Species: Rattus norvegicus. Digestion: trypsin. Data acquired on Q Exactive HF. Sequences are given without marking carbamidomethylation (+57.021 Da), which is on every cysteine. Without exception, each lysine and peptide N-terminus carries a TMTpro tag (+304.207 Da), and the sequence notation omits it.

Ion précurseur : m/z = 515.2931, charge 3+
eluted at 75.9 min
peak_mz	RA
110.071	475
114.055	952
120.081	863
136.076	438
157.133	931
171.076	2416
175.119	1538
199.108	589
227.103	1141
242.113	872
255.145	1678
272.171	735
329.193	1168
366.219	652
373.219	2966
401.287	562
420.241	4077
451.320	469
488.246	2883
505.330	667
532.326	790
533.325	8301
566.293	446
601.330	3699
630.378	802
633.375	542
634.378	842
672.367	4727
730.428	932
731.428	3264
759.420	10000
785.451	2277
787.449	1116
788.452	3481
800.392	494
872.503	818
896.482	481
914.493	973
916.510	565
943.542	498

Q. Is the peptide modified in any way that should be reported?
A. No modifications to list.

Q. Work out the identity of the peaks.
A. 175.119 y(1); 272.171 y(2); 373.219 y(3); 488.246 y(4); 601.330 y(5); 672.367 y(6); 785.451 y(7); 914.493 y(8); 420.241 b(1); 533.325 b(2); 630.378 b(3); 759.420 b(4); 872.503 b(5); 943.542 b(6); 255.145 y(2)-NH3; 896.482 y(8)-H2O; 505.330 a(2); 731.428 a(4); 199.108 int TP; 227.103 int PE

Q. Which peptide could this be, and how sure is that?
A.
* DLPELALDTPR (99%)

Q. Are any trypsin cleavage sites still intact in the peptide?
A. No, none.

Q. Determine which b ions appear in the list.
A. b1, b2, b3, b4, b5 and b6.

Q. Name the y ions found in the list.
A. y1, y2, y3, y4, y5, y6, y7 and y8.